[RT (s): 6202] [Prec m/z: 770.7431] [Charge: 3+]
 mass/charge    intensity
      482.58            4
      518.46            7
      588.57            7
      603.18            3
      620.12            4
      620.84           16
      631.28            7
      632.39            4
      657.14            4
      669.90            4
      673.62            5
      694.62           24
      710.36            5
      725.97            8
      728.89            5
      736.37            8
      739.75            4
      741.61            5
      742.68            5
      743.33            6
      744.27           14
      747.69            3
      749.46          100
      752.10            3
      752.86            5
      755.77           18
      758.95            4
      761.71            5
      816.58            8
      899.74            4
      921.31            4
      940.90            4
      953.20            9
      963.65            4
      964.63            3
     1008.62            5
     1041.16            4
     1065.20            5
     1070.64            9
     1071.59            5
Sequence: LDLAGRDLTDYLM[+15.9949]K[+58.0055]ILTER
Probability: 75%
Labelled peaks:
y4	518.46
y9 2+	620.84
y14 2+	921.31
b7	741.61
b10 +LTD	1070.64
b13 2+ +YLM[+15.9949]	747.69
b10 iso1	1071.59

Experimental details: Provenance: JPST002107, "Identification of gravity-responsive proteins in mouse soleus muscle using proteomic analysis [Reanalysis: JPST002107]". In terms of species, the sample is from Mus musculus. The protein sample was treated with trypsin for digestion. Note that the data were acquired on LTQ Orbitrap Elite with CID fragmentation. Fragment tolerance: 0.5 m/z.